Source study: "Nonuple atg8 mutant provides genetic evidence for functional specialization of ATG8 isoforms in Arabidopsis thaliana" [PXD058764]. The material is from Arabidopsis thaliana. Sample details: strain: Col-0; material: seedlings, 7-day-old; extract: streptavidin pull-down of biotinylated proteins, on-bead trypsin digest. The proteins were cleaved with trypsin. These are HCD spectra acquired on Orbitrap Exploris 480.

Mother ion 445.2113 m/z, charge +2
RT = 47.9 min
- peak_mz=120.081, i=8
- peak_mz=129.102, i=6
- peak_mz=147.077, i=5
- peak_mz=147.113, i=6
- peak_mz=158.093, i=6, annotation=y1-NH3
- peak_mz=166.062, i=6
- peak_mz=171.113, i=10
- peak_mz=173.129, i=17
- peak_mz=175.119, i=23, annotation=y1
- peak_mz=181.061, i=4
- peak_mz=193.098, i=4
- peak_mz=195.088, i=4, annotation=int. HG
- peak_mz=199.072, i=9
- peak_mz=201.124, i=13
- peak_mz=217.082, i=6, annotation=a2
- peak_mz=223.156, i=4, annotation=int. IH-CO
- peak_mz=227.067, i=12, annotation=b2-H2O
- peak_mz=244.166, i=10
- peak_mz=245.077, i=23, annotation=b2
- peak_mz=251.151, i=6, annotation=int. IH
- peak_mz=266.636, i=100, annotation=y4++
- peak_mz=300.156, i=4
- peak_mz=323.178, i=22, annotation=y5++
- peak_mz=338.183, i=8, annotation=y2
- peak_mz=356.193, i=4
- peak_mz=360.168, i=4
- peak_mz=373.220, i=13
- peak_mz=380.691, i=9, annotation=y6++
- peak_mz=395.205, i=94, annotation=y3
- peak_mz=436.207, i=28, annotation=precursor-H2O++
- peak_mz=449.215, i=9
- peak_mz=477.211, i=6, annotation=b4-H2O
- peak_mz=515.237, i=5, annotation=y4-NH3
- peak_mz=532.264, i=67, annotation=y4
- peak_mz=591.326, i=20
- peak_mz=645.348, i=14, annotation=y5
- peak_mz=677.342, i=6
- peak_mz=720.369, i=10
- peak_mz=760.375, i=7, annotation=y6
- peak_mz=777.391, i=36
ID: EDIHGYR, 0.99
Theoretical neutral mass: 888.4090 Da
Share of listed intensity explained: 68%
Bond coverage: 6 of 6
Precursor neutral mass: 888.408 Da
Stretches of unproven order: none